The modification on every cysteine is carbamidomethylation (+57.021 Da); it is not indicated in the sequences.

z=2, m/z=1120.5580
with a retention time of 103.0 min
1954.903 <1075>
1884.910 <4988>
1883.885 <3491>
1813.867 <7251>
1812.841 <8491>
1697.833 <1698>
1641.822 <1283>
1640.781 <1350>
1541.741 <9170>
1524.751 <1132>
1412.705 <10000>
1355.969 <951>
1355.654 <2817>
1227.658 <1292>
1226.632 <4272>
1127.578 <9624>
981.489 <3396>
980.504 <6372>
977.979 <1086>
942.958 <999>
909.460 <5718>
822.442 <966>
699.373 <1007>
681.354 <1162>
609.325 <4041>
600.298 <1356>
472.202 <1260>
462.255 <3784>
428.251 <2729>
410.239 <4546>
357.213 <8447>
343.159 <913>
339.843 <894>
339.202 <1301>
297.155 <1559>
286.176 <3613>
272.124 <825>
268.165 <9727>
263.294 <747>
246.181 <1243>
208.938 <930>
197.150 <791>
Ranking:
1. ATLAAN(deam)GVEGEVFASNVFSEVK [near certain]
Modifications: deamidation on N6; Mass error: +0.3 ppm; Bond coverage: 15 of 21; Protein's organism: Escherichia coli
Peak annotations:
1954.903 <1075> "y19"
1884.910 <4988> "unassigned"
1883.885 <3491> "y18"
1813.867 <7251> "unassigned"
1812.841 <8491> "y17"
1697.833 <1698> "y16"
1641.822 <1283> "unassigned"
1640.781 <1350> "unassigned"
1541.741 <9170> "y14"
1524.751 <1132> "y14-NH3"
1412.705 <10000> "y13"
1355.969 <951> "unassigned"
1355.654 <2817> "unassigned"
1227.658 <1292> "unassigned"
1226.632 <4272> "y11"
1127.578 <9624> "y10"
981.489 <3396> "unassigned"
980.504 <6372> "y9"
977.979 <1086> "y19++"
942.958 <999> "unassigned"
909.460 <5718> "y8"
822.442 <966> "y7"
699.373 <1007> "b8"
681.354 <1162> "b8-H2O"
609.325 <4041> "y5"
600.298 <1356> "b7"
472.202 <1260> "unassigned"
462.255 <3784> "y4"
428.251 <2729> "b5"
410.239 <4546> "b5-H2O"
357.213 <8447> "b4"
343.159 <913> "AN(deam)GV internal"
339.843 <894> "unassigned"
339.202 <1301> "b4-H2O"
297.155 <1559> "unassigned"
286.176 <3613> "b3"
272.124 <825> "N(deam)GV internal"
268.165 <9727> "b3-H2O"
263.294 <747> "unassigned"
246.181 <1243> "y2"
208.938 <930> "unassigned"
197.150 <791> "unassigned"

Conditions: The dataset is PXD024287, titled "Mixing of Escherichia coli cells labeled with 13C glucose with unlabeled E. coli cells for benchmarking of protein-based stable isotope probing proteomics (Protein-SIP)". Organism of origin: Escherichia coli. The sample: strain: K-12; material: cell pellet; medium: M9 minimal medium with glucose. Peptides were produced with trypsin as the protease. The peptide ions were fragmented by HCD; the mass spectrometer was Q Exactive Plus.